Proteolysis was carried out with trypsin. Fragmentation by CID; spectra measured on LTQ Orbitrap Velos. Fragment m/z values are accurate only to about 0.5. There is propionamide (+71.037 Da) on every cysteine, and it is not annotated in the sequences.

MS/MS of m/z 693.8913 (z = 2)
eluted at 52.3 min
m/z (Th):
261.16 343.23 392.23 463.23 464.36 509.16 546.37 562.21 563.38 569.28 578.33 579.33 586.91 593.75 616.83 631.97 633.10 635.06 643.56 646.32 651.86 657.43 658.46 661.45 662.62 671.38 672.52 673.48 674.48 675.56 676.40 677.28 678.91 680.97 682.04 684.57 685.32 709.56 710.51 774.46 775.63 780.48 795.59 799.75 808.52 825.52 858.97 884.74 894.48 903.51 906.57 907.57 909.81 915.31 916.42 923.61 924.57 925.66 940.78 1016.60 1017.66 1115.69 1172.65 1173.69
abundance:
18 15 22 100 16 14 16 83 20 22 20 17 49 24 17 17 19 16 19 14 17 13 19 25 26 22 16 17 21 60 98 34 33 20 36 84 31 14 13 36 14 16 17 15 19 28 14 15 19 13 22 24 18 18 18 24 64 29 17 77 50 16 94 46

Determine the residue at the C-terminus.
That is lysine (K).

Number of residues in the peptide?
Number of residues: 13.

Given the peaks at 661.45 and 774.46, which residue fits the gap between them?
They sit 113.01 apart, and that matches leucine or isoleucine (L/I) (residue mass 113.08).

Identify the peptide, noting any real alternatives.
TLGVNQLVVAMNK [firm, 99%]

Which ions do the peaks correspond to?
y2 261.16
a4 343.23
y3 392.23
y4 463.23
y4 iso1 464.36
y5 562.21
y5 iso1 563.38
y11++ 586.91
y12++ 643.56
y6 661.45
parent-H2O++ 684.57
y7 774.46
y7 iso1 775.63
b8-NH3 808.52
b8 825.52
b9-H2O 906.57
b9-NH3 907.57
b9 924.57
b9 iso1 925.66
y9 1016.60
y9 iso1 1017.66
y10 1115.69
y11 1172.65
y11 iso1 1173.69

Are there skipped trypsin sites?
No site was missed.

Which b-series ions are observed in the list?
b8 and b9.

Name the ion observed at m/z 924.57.
The ion at m/z 924.57 is b9, corresponding to the first 9 residues (TLGVNQLVV), charge 1+.